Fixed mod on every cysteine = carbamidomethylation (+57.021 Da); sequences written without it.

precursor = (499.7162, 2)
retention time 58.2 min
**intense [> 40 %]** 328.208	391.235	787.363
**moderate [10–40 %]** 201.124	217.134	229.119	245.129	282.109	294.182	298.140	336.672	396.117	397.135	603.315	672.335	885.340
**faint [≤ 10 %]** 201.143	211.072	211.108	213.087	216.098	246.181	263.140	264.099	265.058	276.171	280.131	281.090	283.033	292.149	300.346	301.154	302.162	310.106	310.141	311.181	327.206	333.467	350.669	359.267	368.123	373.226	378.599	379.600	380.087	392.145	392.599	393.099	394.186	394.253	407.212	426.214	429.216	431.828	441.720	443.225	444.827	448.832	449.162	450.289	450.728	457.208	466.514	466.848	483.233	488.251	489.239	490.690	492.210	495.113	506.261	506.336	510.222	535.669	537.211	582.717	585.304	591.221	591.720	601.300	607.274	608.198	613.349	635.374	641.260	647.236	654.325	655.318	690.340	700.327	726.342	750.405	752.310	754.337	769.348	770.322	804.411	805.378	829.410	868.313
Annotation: y(2) +FK (294.182); y(3) +P (391.235); y(4) +D (506.261); y(5) +P (603.315); y(5)^2+ (302.162); y(7) +DS(+79.97) (885.340); b(2) +LD (229.119); b(3) +S(+79.97) (396.117); b(5) +PD (608.198); y(2)-H2O (276.171); y(3)-H2O (373.226); y(4)-H2O (488.251); y(4)-NH3 (489.239); y(5)-H2O (585.304); y(6)-H3PO4 (672.335); y(6)-H2O (752.310); y(6)-H3PO4^2+ (336.672); y(7)-H3PO4 (787.363); y(7)-NH3 (868.313); y(7)-H3PO4^2+ (394.186); b(2)-H2O (211.108); b(3)-H3PO4 (298.140); b(5)-H3PO4 (510.222); b(6)-H3PO4 (607.274); b(7)-H3PO4 (754.337); a(2) (201.124); a(3) (368.123); precursor-H3PO4^2+ (450.728); internal PD (213.087); internal PF-CO (217.134); internal PF (245.129); internal S(+79.97)P (265.058); internal DS(+79.97) (283.033); internal PDP (310.141); internal DS(+79.97)P (380.087); internal PDPF (457.208); internal DS(+79.97)PD (495.113)
Possible identities:
1. LDS(+79.97)PDPFK | 99%
Elemental formula: C42H64N9O17P
Monoisotopic mass: 997.4158 Da
Precursor error: +2.1 ppm
Explained intensity: 62%
Bond coverage: 6 of 7
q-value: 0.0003
Neutral mass: 997.418 Da

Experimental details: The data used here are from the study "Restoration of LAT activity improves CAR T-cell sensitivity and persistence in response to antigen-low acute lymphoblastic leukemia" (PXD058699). Material from Homo sapiens was analysed. The sample: strain: Jurkat (CD22BBz CAR clone) co-incubated with NALM6; material: cells; time: 15 min co-incubation; extract: phosphopeptides (TiO2 and Fe-NTA enrichment); fraction: high pH fraction 6. Peptides were produced with trypsin as the protease. Setup: Q Exactive HF-X, HCD.